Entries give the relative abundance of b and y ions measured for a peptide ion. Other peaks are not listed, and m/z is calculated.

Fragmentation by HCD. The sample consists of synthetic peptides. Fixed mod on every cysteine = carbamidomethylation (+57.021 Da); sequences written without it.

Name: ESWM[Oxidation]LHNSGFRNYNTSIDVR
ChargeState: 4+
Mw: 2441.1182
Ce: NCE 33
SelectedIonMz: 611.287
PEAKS
175.1190 [12] y1
217.0819 [2] b2
274.1874 [100] y2
389.2143 [24] y3
502.2984 [15] y4
589.3304 [20] y5
593.9556 [5] y15 3+
631.6503 [2] y16 3+
680.6620 [5] y17 3+
690.3781 [8] y6
721.3628 [8] y12 2+
764.8788 [8] y13 2+
821.9003 [20] y14 2+
890.4297 [8] y15 2+
946.9717 [6] y16 2+

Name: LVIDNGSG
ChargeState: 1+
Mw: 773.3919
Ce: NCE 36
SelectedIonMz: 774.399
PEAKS
163.0713 [5] y2
213.1598 [100] b2
220.0928 [7] y3
326.2438 [4] b3
334.1357 [4] y4
441.2708 [7] b4
449.1627 [2] y5
562.2467 [1] y6
612.3351 [2] b6

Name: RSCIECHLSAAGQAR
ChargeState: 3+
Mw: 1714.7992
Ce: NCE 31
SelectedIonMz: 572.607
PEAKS
175.1190 [9] y1
323.6525 [1] b5 2+
404.1711 [1] b3
431.2361 [10] y4
455.7463 [6] y9 2+
472.1973 [68] b7 2+
502.2732 [16] y5
517.2551 [5] b4
528.7393 [21] b8 2+
535.7617 [7] y10 2+
600.2830 [1] y11 2+
607.7739 [6] b10 2+
643.2924 [6] b11 2+
646.2977 [18] b5
660.3423 [100] y7
671.8032 [1] b12 2+
735.8325 [1] b13 2+
771.3510 [1] b14 2+
773.4265 [30] y8
806.3284 [39] b6
910.4854 [3] y9
943.3873 [15] b7
1056.4713 [1] b8

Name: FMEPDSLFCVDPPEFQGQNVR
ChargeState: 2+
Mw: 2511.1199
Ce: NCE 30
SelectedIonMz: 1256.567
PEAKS
175.1190 [3] y1
274.1874 [1] y2
279.1162 [4] b2
388.2303 [2] y3
408.1588 [4] b3
516.2889 [1] y4
573.3104 [7] y5
586.2964 [3] y10 2+
620.2385 [1] b5
701.3689 [4] y6
707.2705 [1] b6
820.3546 [6] b7
848.4373 [7] y7
967.4230 [3] b8
977.4799 [1] y8
1052.9915 [1] y18 2+
1074.5327 [6] y9
1127.4536 [1] b9
1171.5854 [100] y10
1226.5221 [1] b10
1286.6124 [11] y11
1341.5490 [1] b11
1385.6808 [3] y12
1545.7114 [5] y13
1692.7799 [3] y14

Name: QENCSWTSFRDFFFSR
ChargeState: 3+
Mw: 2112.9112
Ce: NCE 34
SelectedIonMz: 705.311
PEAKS
175.1190 [21] y1
258.1085 [10] b2
262.1510 [6] y2
372.1514 [14] b3
409.2194 [9] y3
487.7458 [5] y7 2+
556.2878 [8] y4
561.2800 [16] y8 2+
604.7960 [49] y9 2+
648.7750 [2] b10 2+
655.3198 [90] y10 2+
703.3562 [30] y5
748.3595 [78] y11 2+
791.8755 [100] y12 2+
818.3832 [17] y6
871.8908 [56] y13 2+
928.9123 [94] y14 2+
993.4336 [18] y15 2+

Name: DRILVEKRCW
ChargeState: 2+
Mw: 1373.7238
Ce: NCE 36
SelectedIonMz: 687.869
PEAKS
205.0972 [3] y1
272.1353 [17] b2
365.1278 [11] y2
385.2194 [3] b3
439.2211 [1] y6 2+
495.7631 [4] y7 2+
498.3035 [5] b4
505.8089 [20] b8 2+
521.2289 [5] y3
552.3051 [3] y8 2+
585.8242 [7] b9 2+
597.3719 [8] b5
630.3557 [100] y9 2+
649.3239 [35] y4
726.4145 [26] b6
778.3665 [12] y5
854.5094 [9] b7
877.4349 [15] y6
990.5189 [17] y7
1103.6030 [16] y8

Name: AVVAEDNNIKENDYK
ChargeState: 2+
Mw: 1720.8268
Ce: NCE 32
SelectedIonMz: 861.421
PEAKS
147.1128 [23] y1
171.1128 [100] b2
270.1812 [73] b3
310.1761 [83] y2
341.2183 [21] b4
425.2031 [8] y3
470.2609 [6] b5
539.2460 [24] y4
569.2804 [10] y9 2+
585.2878 [6] b6
626.7938 [10] y10 2+
668.2886 [38] y5
691.3151 [19] y11 2+
699.3308 [3] b7
726.8337 [50] y12 2+
776.3679 [61] y13 2+
796.3835 [57] y6
813.3737 [10] b8
825.9021 [6] y14 2+
909.4677 [18] y7
926.4578 [12] b9
1023.5106 [14] y8
1137.5535 [26] y9
1183.5953 [6] b11
1252.5804 [36] y10
1297.6383 [3] b12
1381.6230 [31] y11
1412.6652 [19] b13
1452.6602 [41] y12
1551.7285 [9] y13

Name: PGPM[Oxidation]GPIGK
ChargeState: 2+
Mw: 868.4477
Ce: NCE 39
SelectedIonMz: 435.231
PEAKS
147.1128 [57] y1
155.0815 [49] b2
204.1343 [100] y2
252.1343 [6] b3
317.2183 [9] y3
358.1940 [26] y7 2+
386.7047 [6] y8 2+
399.1697 [20] b4
414.2711 [19] y4
456.1911 [89] b5
471.2926 [45] y5
553.2439 [12] b6
618.3279 [16] y6
666.3279 [13] b7
715.3807 [9] y7
772.4022 [22] y8

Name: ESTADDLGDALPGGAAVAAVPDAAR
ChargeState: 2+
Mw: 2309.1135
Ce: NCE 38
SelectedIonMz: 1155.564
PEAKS
175.1190 [27] y1
217.0819 [2] b2
246.1561 [6] y2
317.1932 [97] y3
318.1296 [2] b3
432.2201 [3] y4
504.1936 [3] b5
529.2729 [65] y5
619.2206 [3] b6
628.3413 [11] y6
699.3784 [10] y7
732.3046 [1] b7
770.4155 [15] y8
869.4839 [6] y9
904.3530 [2] b9
940.5211 [6] y10
975.3901 [2] b10
1011.5582 [3] y11
1068.5796 [4] y12
1125.6011 [7] y13
1222.6538 [100] y14
1335.7379 [9] y15
1406.7750 [8] y16
1521.8020 [2] y17
1578.8235 [7] y18
1691.9075 [1] y19

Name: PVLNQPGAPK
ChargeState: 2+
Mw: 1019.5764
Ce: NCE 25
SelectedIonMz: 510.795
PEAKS
147.1128 [70] y1
197.1284 [89] b2
244.1656 [46] y2
310.2125 [23] b3
315.2027 [4] y3
356.1928 [4] y7 2+
469.2769 [36] y5
552.3140 [13] b5
597.3355 [9] y6
711.3784 [35] y7
777.4254 [14] b8
824.4625 [100] y8
923.5309 [13] y9

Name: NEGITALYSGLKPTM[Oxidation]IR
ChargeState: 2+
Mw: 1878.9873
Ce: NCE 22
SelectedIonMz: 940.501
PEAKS
175.1190 [17] y1
244.0928 [7] b2
288.2030 [5] y2
301.1143 [17] b3
414.1983 [15] b4
435.2384 [10] y3
515.2460 [7] b5
586.2831 [11] b6
633.3389 [100] y5
683.3816 [7] y12 2+
699.3672 [18] b7
761.4338 [27] y6
790.4474 [7] y14 2+
818.9582 [36] y15 2+
862.4305 [15] b8
874.5179 [7] y7
883.4795 [12] y16 2+
949.4625 [10] b9
1006.4840 [7] b10
1018.5714 [36] y9
1119.5681 [22] b11
1181.6348 [39] y10
1247.6631 [22] b12
1294.7188 [24] y11
1365.7559 [14] y12
1466.8036 [23] y13
1705.8829 [5] b16

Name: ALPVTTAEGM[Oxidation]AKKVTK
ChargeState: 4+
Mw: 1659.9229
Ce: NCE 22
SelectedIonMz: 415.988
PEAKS
147.1128 [3] y1
185.1284 [16] b2
248.1605 [1] y2
282.1812 [1] b3
293.5091 [1] y8 3+
336.5233 [2] y9 3+
347.2289 [1] y3
360.2024 [2] y10 3+
393.8849 [2] y11 3+
411.2493 [3] y7 2+
427.5675 [1] y12 3+
439.7600 [10] y8 2+
475.3239 [1] y4
482.2973 [1] b5
492.9412 [100] y14 3+
504.2813 [19] y9 2+
530.6359 [1] y15 3+
539.7999 [15] y10 2+
590.3237 [8] y11 2+
640.8476 [26] y12 2+
674.4559 [1] y6
690.3818 [4] y13 2+

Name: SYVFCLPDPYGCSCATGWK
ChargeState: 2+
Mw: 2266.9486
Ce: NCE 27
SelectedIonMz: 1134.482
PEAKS
147.1128 [8] y1
251.1026 [18] b2
350.1711 [16] b3
657.2701 [15] b5
749.8081 [14] y13 2+
806.3502 [8] y14 2+
867.4069 [8] b7
1026.4132 [12] y9
1286.5293 [52] y11
1498.6090 [100] y13
1611.6930 [16] y14